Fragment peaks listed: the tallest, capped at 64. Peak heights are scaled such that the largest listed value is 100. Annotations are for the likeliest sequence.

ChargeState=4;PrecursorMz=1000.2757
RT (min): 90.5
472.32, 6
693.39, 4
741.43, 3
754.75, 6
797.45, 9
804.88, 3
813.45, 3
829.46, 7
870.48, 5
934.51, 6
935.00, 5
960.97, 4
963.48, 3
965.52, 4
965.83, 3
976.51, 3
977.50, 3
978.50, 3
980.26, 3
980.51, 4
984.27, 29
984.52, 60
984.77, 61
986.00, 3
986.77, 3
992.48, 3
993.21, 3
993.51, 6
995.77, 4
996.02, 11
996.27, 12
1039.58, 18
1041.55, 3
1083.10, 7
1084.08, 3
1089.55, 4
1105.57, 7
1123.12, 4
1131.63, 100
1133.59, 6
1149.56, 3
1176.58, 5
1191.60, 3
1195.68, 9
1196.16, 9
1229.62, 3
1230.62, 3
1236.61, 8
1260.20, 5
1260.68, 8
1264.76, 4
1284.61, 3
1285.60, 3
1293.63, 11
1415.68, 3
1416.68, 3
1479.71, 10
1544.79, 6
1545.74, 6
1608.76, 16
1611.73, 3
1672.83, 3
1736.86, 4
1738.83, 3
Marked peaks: 472.32 y4 | 741.43 y14++ | 870.48 y16++ | 934.51 y17++ | 1039.58 y19++ | 693.39 y19+++ | 1083.10 y20++ | 1131.63 y21++ | 754.75 y21+++ | 1195.68 y22++ | 797.45 y22+++ | 1260.20 y23++ | 829.46 b7 | 976.51 b8 | 1105.57 b9 | 1236.61 b10 | 1293.63 b11 | 1479.71 b12 | 1608.76 b13 | 804.88 b13++ | 1736.86 b14 | 960.97 b16++ | 1264.76 y12-NH3 | 1123.12 y21-NH3++ | 995.77 precursor-H2O++++ | 996.02 precursor-NH3++++ | 996.27 precursor-NH3++++ iso1
Top candidate: RELLM(ox)GIFEMGWEKPSPIQEESIPIALSGRDILAR, probability 0.90
PTMs: oxidation on M5; Calculated mass: 3997.0805 Da; Matched intensity: 50%; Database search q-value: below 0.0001; Source protein: Probable ATP-dependent RNA helicase DDX6 (Ddx6, P54823); Residues: 105-139; Order taken from the database: R1-I7, P17-I18, S22-D31, I32-R35

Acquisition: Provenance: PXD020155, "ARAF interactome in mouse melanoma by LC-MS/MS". The sample originates from Mus musculus. Recorded for this sample: strain: NRAS-mutated mouse melanoma cells; material: cultured melanoma cells; medium: HAM F-12 with 10% fetal bovine serum; extract: anti-ARAF immunoprecipitation, on-bead tryptic digest. Digestion of the proteins employed trypsin. Precursors were fragmented using HCD; instrument: Q Exactive HF-X.